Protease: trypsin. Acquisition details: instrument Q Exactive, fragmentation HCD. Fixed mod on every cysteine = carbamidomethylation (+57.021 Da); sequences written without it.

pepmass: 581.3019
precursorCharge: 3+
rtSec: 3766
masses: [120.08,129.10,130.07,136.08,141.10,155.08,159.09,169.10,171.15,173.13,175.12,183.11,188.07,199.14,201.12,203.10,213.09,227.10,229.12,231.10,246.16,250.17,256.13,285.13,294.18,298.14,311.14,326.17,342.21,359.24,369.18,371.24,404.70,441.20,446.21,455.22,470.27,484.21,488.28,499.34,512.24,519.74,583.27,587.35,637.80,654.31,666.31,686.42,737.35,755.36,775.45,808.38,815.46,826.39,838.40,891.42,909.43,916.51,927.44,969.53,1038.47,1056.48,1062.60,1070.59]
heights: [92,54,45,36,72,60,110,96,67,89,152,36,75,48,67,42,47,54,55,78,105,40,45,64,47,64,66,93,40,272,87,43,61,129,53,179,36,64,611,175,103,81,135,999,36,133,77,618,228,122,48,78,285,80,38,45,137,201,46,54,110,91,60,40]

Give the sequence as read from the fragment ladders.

With m/z 581.3019 and charge 3+, the precursor has a neutral mass of 1740.884 Da.

Starting from water plus a proton (19.018), the y series reads from the C-terminus:
y1 175.12: +156.10 = R
y2 246.16: +71.04 = A
y3 359.24: +113.08 = L/I
y4 488.28: +129.04 = E
y5 587.35: +99.07 = V
y6 686.42: +99.07 = V
y7 815.46: +129.04 = E
y8 916.51: +101.05 = T
Last y ion to whole peptide (MH+): 825.38 = residues left unassigned

b series, N-terminal end first, starting from the mass of a proton (1.007):
b2 169.10: +168.09 = a gap that could be A + P
b3 298.14: +129.04 = E
b5 512.24: +214.10 = a gap that could be D + V
b6 583.27: +71.03 = A
b7 654.31: +71.04 = A
b8 755.36: +101.05 = T
b9 826.39: +71.03 = A
b10 927.44: +101.05 = T
b11 1056.48: +129.04 = E

Reading, N- to C-terminus: {168.09}E{214.10}AATATEVVELAR (unresolved stretches are given as masses). Leu and Ile weigh the same, so both are written L.

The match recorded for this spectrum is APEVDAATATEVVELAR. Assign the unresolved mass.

168.09 Da is AP, whose residues add up to 168.090.
214.10 Da is VD, whose residues add up to 214.095.
Peptide mass: 1740.889 Da (calculated).

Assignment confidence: 99%
Fragment ions:
175.12: y1
246.16: y2
359.24: y3
488.28: y4
587.35: y5
294.18: y5 2+
686.42: y6
815.46: y7
916.51: y8
169.10: b2
298.14: b3
512.24: b5
583.27: b6
654.31: b7
755.36: b8
826.39: b9
927.44: b10
1056.48: b11
342.21: y3-NH3
470.27: y4-H2O
969.53: y9-H2O
1070.59: y10-H2O
737.35: b8-H2O
808.38: b9-H2O
909.43: b10-H2O
1038.47: b11-H2O
141.10: a2
171.15: int(VV-CO)
199.14: int(VV)
201.12: int(EV-CO)
203.10: int(TE-CO)
213.09: int(TE-H2O)
227.10: int(PE)
229.12: int(EV)
231.10: int(TE)
326.17: int(PEV)
441.20: int(PEVD)